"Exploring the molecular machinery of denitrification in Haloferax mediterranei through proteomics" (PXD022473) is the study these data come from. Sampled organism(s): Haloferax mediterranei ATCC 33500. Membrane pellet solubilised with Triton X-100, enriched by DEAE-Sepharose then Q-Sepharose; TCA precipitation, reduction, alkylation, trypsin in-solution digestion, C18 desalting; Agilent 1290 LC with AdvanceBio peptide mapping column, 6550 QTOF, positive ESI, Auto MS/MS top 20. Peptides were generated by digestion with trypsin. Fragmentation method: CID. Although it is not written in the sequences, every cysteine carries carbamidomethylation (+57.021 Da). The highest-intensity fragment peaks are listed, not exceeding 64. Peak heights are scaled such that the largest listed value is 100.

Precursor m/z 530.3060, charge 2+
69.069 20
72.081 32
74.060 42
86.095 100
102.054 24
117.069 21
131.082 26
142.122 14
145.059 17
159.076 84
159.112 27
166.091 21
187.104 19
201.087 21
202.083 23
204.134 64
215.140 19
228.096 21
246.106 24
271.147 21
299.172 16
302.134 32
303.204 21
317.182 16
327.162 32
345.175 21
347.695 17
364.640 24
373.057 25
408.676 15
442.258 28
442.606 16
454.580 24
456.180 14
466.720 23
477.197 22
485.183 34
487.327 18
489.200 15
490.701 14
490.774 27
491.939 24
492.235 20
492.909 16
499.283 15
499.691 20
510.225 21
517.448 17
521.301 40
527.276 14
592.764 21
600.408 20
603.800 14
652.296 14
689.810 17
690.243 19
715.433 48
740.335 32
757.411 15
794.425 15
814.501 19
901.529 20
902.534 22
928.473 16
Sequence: TGSVDIALVGK (prob. 99%)
Molecular formula: C46H82N12O16
Precursor mass error: +0.3 ppm
Bond coverage: 7 of 10
Source protein: CTP synthase (pyrG, I3R7V9)
Observed mass: 1058.597 Da
Order not fixed by the main ion series: T1-G2, A7-L8, G10-K11
Fragment annotation:
86.095	imm. L/I
159.076	b(2)
204.134	y(2)
715.433	y(7)
74.060	a(1)
521.301	p-H2O++
327.162	b(4)-H2O
302.134	int. SVD
72.081	imm. V
442.258	y(9)-H2O++
131.082	a(2)
246.106	b(3)
902.534	y(9) isotope
228.096	b(3)-H2O
303.204	y(3)
345.175	b(4)
901.529	y(9)
600.408	y(6)
814.501	y(8)
187.104	y(2)-NH3
487.327	y(5)
145.059	int. GS
317.182	a(4)
757.411	b(8)